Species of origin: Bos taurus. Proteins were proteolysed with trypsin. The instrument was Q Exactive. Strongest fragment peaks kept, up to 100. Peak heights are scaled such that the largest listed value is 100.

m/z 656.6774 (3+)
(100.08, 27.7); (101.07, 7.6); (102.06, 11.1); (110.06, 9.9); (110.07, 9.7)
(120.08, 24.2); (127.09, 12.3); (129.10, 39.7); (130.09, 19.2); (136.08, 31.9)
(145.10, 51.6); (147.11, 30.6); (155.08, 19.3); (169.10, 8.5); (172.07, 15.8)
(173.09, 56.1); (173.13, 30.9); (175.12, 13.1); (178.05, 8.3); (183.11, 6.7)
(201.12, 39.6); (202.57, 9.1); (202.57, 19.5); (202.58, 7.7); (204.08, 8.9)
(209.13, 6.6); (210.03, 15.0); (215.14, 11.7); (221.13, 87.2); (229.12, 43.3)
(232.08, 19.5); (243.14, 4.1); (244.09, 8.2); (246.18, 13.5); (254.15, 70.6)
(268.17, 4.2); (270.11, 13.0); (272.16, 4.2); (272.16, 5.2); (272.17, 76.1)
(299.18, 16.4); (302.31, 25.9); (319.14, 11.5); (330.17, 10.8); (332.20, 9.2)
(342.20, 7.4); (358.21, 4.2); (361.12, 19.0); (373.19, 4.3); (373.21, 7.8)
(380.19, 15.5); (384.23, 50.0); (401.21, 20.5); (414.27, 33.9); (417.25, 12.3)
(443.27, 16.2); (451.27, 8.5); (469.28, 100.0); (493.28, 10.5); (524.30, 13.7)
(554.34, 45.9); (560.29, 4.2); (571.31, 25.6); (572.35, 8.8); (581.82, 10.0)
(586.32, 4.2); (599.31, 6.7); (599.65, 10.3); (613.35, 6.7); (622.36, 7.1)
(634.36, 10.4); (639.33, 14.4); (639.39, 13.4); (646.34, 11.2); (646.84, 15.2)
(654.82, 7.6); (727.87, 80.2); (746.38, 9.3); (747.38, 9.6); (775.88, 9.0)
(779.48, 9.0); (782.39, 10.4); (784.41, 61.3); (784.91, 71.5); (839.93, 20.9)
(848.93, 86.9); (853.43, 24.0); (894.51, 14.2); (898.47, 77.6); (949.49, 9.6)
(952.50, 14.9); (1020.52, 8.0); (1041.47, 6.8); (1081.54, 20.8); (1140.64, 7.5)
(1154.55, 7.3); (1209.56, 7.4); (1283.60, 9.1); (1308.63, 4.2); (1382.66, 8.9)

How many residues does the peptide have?
17 amino acid residues.

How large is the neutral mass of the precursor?
Mass (neutral) 1967.010 Da, computed as (m/z − 1.00728) × 3.

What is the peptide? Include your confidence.
ATVELYEDRKEGYPAVK
Confidence: 99%

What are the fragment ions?
102.06 is E immonium; 129.10 is y1-18; 130.09 is y1-17; 136.08 is Y immonium; 145.10 is a2; 147.11 is y1; 155.08 is b2-18; 173.09 is b2; 246.18 is y2; 254.15 is b3-18; 268.17 is int PAV; 272.16 is b3; 330.17 is int TVE; 342.20 is int VEL; 373.21 is a4; 401.21 is b4; 414.27 is y4; 524.30 is y9^2+; 581.82 is y10^2+; 599.31 is y15^3+; 599.65 is y15^3+ isotope; 634.36 is y6; 646.34 is y11^2+; 646.84 is y11^2+ isotope; 727.87 is y12^2+; 746.38 is y7-17; 784.41 is y13^2+; 784.91 is y13^2+ isotope; 839.93 is y14-18^2+; 848.93 is y14^2+; 898.47 is y15^2+